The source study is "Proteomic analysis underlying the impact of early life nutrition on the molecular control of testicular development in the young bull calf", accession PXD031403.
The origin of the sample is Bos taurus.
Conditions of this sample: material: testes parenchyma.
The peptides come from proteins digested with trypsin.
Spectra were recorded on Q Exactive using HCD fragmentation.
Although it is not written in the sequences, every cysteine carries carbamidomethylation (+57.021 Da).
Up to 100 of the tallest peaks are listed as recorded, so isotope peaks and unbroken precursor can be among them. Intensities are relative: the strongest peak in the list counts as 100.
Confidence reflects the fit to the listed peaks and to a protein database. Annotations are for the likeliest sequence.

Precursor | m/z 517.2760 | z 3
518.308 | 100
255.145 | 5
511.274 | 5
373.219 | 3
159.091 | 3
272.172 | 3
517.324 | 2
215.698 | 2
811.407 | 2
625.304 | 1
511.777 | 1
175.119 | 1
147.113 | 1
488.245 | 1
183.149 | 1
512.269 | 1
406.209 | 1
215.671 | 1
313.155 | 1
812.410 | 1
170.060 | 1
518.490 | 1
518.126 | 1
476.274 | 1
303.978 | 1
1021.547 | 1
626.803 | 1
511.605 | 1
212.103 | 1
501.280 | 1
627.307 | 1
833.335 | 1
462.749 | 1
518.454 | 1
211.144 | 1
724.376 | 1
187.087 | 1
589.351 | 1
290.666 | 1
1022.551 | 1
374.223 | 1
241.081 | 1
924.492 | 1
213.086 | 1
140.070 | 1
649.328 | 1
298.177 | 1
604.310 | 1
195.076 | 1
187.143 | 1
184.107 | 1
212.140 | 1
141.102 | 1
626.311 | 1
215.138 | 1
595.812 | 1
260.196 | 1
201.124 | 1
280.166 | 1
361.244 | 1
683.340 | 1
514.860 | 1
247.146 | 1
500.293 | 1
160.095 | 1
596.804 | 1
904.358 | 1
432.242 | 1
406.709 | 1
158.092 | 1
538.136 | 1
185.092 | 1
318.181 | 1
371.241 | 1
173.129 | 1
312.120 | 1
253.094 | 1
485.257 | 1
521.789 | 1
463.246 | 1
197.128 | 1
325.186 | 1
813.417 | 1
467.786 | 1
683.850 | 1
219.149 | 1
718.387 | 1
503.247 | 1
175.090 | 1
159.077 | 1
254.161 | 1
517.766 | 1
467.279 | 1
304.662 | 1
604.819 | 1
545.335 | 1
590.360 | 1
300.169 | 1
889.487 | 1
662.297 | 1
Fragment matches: 511.27 [y9(2+)] | 373.22 [y3] | 159.09 [imm. W] | 811.41 [y7] | 625.30 [y5] | 511.78 [y9(2+) 13C] | 175.12 [y1] | 488.25 [y4] | 406.21 [y7(2+)] | 313.16 [y5(2+)] | 812.41 [y7 13C] | 1021.55 [y9] | 212.10 [b2-H2O] | 462.75 [y8(2+)] | 724.38 [y6] | 1022.55 [y9 13C] | 374.22 [y3 13C] | 924.49 [y8] | 213.09 [b2-NH3] | 649.33 [internal PLSVHD] | 298.18 [internal PLS] | 604.31 [y10(2+)] | 626.31 [y5 13C] | 280.17 [internal PLS-H2O] | 160.10 [imm. W 13C] | 406.71 [y7(2+) 13C] | 158.09 [y1-NH3] | 325.19 [b3-H2O] | 813.42 [y7 13C2]
Top candidate: QTLWPLSVHDPTR
Probability correct: 95%
Mods: none; Elemental formula: C70H108N20O20; Monoisotopic mass: 1548.8049 Da; Precursor mass error: +0.8 ppm; Matched intensity: 16%; Backbone bonds with an ion: 9 of 12; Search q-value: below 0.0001; Protein: Tumor protein p63-regulated gene 1-like protein (TPRG1L, Q32LJ4); Location: 47-59; Organism: Bos taurus; Measured neutral mass: 1548.806 Da; Stretches of unproven order: Q1-L3, P11-T12